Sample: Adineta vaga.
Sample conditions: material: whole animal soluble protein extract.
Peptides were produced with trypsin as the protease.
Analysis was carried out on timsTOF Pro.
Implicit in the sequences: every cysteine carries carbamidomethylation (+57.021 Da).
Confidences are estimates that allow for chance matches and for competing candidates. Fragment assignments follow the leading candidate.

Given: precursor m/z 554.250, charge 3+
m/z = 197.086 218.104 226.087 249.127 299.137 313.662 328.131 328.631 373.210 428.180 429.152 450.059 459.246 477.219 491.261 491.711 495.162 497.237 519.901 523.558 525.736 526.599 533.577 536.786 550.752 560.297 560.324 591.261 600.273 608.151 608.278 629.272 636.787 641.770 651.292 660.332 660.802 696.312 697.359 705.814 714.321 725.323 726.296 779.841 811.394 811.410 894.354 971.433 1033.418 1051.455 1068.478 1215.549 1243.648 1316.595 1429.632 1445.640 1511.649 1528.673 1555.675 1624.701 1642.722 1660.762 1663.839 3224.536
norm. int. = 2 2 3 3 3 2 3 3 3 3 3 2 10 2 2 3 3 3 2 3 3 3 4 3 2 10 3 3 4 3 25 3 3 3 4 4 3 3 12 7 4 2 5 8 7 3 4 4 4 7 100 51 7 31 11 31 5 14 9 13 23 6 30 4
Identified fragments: y3 (459.25), y4 (560.30), y5 (697.36), y6 (811.39), y7 (971.43), y8 (1068.48), y9 (1215.55), y9^2+ (608.28), y10 (1316.60), y11 (1445.64), y8-NH3 (1051.46), y8-H2O^2+ (525.74), y11-H2O^2+ (714.32), y12-H2O (1528.67), b4-H2O (428.18)
Leading candidate: NTETFPCNHTFHR, 0.99
PTMs: only the fixed ones
Formula: C71H101N23O22S
Theoretical neutral mass: 1659.7212 Da
Cleavages seen: 9 of 12
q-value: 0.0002
Residues whose order the peaks leave open: N1-T2, F11-R13